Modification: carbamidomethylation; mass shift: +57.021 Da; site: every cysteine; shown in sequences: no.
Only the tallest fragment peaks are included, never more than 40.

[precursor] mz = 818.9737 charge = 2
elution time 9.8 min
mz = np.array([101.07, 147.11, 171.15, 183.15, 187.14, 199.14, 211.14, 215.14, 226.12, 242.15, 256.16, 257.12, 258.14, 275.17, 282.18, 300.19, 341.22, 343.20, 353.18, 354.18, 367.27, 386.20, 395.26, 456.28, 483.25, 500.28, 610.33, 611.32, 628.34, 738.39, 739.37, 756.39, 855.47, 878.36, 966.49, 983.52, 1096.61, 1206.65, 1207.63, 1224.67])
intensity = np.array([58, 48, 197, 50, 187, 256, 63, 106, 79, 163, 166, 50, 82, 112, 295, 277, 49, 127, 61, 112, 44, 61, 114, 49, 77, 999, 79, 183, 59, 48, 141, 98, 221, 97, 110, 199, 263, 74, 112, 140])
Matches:
1) VVTIQLQVQQPQQK	confident
Mods: none
Chemical formula: C72H125N21O22
Error: +1.2 ppm
Bond coverage: 11 of 13
Measured neutral mass: 1635.933 Da
Order not shown by the fragments: P11-Q12
Fragment assignments: y1 +K 147.11, y2 +Q 275.17, y4 +PQ 500.28, y5 +Q 628.34, y6 +Q 756.39, y7 +V 855.47, y8 +Q 983.52, y9 +L 1096.61, y10 +Q 1224.67, b2 +VV 199.14, b3 +T 300.19, y2-17 258.14, y3-17 386.20, y4-17 483.25, y5-17 611.32, y6-17 739.37, y8-17 966.49, y10-17 1207.63, b3-18 282.18, b4-18 395.26, a2 171.15, internal TI-28 187.14, internal TI 215.14, internal QP 226.12, internal IQ 242.15, internal QQ 257.12, internal LQV 341.22, internal TIQ 343.20, internal QQP 354.18, internal TIQL 456.28, Q immonium 101.07

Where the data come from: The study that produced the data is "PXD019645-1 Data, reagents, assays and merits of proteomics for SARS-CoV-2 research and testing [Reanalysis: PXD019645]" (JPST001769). The proteins were cleaved with trypsin. Spectrometer: Orbitrap Fusion Lumos.